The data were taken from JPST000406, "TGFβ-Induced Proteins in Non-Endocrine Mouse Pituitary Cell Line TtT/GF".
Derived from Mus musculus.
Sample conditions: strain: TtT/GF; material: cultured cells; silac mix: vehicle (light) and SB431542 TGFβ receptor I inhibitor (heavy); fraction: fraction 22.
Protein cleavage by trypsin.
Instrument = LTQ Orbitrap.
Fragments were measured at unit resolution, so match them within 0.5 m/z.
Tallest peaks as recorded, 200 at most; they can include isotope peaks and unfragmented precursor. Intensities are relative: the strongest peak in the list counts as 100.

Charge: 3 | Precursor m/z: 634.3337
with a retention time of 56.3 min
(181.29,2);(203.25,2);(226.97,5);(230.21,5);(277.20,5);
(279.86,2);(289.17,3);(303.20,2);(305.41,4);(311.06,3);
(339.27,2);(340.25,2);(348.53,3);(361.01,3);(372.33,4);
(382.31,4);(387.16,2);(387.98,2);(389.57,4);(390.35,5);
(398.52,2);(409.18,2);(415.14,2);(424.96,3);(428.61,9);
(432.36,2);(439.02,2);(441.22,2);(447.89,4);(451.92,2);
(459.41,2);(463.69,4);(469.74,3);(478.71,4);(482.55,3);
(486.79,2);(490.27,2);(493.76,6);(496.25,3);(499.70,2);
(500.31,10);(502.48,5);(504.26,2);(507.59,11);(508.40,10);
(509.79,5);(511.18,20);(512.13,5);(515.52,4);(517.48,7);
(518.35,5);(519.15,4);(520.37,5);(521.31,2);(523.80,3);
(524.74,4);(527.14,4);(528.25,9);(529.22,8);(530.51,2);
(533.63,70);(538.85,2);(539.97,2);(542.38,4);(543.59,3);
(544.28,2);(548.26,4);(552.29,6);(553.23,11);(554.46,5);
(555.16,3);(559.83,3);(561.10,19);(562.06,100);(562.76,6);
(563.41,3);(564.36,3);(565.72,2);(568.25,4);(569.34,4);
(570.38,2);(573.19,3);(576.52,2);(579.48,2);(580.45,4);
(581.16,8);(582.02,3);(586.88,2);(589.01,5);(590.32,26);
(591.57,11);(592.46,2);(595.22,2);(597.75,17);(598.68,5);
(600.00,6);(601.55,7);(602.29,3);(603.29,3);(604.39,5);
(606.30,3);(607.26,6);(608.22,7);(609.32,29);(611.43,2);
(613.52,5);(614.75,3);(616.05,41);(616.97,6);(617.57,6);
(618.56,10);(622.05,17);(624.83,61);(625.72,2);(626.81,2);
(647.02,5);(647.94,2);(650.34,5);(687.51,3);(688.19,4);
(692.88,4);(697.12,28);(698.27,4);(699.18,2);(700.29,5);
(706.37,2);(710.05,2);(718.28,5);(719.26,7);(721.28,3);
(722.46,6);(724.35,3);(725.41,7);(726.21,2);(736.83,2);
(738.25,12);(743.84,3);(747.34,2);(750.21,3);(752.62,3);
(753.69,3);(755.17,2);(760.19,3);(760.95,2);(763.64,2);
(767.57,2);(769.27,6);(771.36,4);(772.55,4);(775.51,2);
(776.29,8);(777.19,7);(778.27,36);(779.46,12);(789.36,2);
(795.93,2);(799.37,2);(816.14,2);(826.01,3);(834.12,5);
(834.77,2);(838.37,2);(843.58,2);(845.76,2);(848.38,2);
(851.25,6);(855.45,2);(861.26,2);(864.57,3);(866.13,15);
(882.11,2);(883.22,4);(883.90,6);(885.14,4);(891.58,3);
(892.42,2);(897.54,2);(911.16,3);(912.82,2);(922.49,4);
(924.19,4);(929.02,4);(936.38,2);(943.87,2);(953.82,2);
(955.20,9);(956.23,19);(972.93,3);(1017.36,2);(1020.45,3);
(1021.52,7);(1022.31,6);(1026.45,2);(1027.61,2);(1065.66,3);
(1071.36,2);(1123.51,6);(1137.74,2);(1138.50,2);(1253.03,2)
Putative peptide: K(+6)DIHFMPC(cam)SGLTGANIK(+6)
How sure: 50%
Could also be: K(+6)DIHFMPC(cam)SGLTGANLK(+6) (50%)
These differ only by I and L, which have the same mass.
Observed mass: 1899.979 Da
Peaks accounted for, taking the likeliest candidate:
b4 500.31
b9^2 or y11^2 562.06
b10-18^2 581.16
b10^2 590.32
y6 609.32
b12^2 697.12
y7 722.46
b6 778.27
b16-18^2 866.13
y10 1026.45
y11 1123.51